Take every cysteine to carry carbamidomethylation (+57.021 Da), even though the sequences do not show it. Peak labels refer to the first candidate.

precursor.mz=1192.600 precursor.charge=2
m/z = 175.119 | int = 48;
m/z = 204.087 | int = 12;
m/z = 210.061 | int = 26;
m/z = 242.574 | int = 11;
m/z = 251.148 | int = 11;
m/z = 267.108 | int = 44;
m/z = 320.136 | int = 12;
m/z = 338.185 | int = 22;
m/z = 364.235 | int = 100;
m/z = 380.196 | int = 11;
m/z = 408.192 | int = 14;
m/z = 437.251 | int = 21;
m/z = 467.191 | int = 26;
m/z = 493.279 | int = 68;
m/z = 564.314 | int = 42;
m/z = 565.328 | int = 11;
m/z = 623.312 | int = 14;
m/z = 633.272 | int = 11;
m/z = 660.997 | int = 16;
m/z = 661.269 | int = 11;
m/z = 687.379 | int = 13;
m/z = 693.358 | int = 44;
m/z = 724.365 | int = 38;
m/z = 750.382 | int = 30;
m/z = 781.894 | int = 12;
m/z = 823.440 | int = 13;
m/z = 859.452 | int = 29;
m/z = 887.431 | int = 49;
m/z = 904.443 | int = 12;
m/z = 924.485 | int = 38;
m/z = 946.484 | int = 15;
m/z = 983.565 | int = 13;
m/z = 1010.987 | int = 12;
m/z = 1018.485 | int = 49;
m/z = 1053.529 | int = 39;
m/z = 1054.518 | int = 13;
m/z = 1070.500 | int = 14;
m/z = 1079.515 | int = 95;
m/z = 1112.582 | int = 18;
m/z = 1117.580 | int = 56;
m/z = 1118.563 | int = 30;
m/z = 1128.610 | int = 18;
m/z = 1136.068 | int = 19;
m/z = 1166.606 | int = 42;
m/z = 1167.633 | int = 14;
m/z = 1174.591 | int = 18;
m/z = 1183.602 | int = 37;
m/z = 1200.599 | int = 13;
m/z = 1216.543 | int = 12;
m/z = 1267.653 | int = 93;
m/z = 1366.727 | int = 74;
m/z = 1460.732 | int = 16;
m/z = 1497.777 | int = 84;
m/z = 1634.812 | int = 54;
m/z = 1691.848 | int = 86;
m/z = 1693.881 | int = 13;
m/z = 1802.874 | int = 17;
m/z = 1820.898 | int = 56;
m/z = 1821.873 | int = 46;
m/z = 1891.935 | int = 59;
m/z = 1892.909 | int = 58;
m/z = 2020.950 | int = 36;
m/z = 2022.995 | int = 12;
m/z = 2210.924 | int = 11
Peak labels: 364.235 = b3, 1079.515 = y19(2+), 1267.653 = y11, 1691.848 = y15, 1497.777 = y13, 1366.727 = y12, 493.279 = b4, 1891.935 = y17, 1820.898 = y16, 1634.812 = y14, 887.431 = b8, 1018.485 = b9, 175.119 = y1, 267.108 = int HE, 693.358 = b6, 564.314 = b5, 1166.606 = y10, 1053.529 = y9, 724.365 = y6, 924.485 = y8, 1183.602 = prec-H2O(2+), 2020.950 = y18, 750.382 = b7, 467.191 = int HEAE, 338.185 = y2, 437.251 = y3, 1136.068 = y20(2+), 1802.874 = y16-H2O, 1460.732 = b13, 623.312 = y5, 1070.500 = y19-H2O(2+), 1200.599 = b11-H2O, 823.440 = y7, 1010.987 = y18(2+), 380.196 = int LHE
Match: ILHEAEGHMVTLETVTGEVYR
Chance of being right: 0.99
PTMs: none
Chemical formula: C104H166N28O34S
Share of listed intensity explained: 73%
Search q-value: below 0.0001
Organism: Caenorhabditis elegans
Observed mass: 2383.185 Da

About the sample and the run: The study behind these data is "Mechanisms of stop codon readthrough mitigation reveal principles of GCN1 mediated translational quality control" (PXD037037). Species listed for the study: Caenorhabditis elegans and Homo sapiens. Protein digestion was performed with trypsin. Spectra from Q Exactive HF, fragmentation method HCD.